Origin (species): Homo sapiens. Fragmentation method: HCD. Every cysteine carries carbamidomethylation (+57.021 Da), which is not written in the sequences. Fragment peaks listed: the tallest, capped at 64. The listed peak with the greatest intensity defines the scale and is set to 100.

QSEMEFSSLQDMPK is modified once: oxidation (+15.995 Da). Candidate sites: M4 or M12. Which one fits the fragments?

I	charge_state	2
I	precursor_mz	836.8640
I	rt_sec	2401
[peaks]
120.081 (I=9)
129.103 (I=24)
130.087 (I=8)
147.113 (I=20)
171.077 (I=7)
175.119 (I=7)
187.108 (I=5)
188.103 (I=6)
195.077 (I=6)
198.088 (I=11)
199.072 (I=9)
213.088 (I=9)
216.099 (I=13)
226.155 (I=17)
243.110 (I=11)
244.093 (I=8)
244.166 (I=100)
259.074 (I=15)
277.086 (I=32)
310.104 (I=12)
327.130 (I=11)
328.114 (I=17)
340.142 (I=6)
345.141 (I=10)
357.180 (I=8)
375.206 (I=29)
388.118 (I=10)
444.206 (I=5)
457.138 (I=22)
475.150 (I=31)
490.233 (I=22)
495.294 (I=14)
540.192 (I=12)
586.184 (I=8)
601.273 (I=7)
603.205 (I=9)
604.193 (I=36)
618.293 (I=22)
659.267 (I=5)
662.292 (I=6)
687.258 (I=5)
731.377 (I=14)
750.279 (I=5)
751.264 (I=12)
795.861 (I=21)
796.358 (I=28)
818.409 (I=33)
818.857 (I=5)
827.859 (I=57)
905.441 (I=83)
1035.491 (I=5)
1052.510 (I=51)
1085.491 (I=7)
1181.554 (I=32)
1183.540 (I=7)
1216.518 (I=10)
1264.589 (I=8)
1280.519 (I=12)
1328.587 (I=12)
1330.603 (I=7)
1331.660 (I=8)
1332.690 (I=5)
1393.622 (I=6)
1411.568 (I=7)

The modification lies on M4, hence QSEM[Oxidation]EFSSLQDMPK. Evidence: y7+ at 818.409, y8+ at 905.441 and y9+ at 1052.510. Fits M4. Does not fit M12.

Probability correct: 99%
Peak labels:
120.081: imm. F
129.103: y1-H2O+
130.087: y1-NH3+
147.113: y1+
188.103: a2+
198.088: b2-H2O+
199.072: b2-NH3+
216.099: b2+
226.155: y2-H2O+
244.093: internal QD
244.166: y2+
259.074: internal EM[Oxidation]-H2O
277.086: internal EM[Oxidation]
327.130: b3-H2O+
328.114: b3-NH3+
345.141: b3+
357.180: internal LQD
375.206: y3+
444.206: internal SLQD
475.150: b4-NH3+
490.233: y4+
603.205: b5-H2O+
604.193: b5-NH3+
618.293: y5+
731.377: y6+
750.279: b6-H2O+
751.264: b6-NH3+
818.409: y7+
827.859: precursor-H2O++
905.441: y8+
1035.491: y9-NH3+
1052.510: y9+
1181.554: y10+
1264.589: y11-CH4SO+
1280.519: b11-H2O+
1328.587: y11+